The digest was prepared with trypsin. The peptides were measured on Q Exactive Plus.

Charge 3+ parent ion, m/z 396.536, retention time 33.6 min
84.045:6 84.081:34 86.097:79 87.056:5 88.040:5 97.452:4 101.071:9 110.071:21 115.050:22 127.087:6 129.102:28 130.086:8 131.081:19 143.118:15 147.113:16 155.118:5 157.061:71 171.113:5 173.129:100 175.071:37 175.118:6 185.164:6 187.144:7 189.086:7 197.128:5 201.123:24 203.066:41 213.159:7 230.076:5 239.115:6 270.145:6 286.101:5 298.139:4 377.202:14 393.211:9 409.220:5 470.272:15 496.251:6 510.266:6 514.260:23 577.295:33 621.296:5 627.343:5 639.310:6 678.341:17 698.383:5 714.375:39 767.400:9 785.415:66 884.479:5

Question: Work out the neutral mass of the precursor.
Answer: 1186.586 Da, obtained as 3 × (m/z − 1.00728).

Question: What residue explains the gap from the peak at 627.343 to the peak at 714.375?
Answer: The two peaks differ by 87.032; this matches serine (S), residue mass 87.032.

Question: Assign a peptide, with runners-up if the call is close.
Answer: SDTVASLHTEK
Estimated confidence: very high, 99%

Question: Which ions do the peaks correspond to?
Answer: 173.129 int(TV-CO); 86.097 imm L/I; 785.415 y7; 203.066 b2; 714.375 y6; 175.071 a2; 84.081 imm K-NH3; 129.102 y1-H2O; 201.123 int(TV); 514.260 y4; 110.071 imm H; 147.113 y1; 143.118 int(VA-CO); 377.202 y3; 393.211 y7^2; 767.400 y7-H2O; 130.086 y1-NH3; 84.045 imm E-H2O; 239.115 int(HT); 496.251 y4-H2O; 171.113 int(VA); 627.343 y5; 884.479 y8; 409.220 int(ASLH); 286.101 b3-H2O; 88.040 imm D

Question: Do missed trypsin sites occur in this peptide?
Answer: No site was missed.